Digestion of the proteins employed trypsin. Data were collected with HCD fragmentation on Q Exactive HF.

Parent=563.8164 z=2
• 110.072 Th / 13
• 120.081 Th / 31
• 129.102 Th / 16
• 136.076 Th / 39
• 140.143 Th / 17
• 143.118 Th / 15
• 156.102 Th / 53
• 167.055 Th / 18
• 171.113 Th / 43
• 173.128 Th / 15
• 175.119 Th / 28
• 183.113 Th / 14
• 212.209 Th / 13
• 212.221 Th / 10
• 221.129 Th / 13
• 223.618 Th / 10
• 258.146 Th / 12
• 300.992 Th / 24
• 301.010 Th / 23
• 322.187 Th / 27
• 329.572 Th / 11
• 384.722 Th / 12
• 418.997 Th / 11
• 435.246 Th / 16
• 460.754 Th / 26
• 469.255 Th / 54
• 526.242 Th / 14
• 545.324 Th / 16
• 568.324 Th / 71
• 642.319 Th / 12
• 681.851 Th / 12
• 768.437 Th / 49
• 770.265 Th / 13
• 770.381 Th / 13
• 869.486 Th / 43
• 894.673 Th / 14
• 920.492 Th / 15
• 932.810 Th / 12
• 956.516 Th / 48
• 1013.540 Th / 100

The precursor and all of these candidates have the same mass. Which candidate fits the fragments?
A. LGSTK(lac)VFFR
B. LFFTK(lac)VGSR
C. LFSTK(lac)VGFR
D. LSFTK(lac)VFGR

Choice A, LGSTK(lac)VFFR. b and y ions matched in the spectrum: 12 for A, 2 for B, 3 for C and 2 for D.

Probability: 0.90
Peak annotations:
imm(F): 120.081
a2: 143.118
b2: 171.113
y1: 175.119
b3: 258.146
y2: 322.187
y5^2: 384.722
y6^2: 435.246
y3: 469.255
y4: 568.324
y5: 768.437
y6: 869.486
y7: 956.516
y8: 1013.540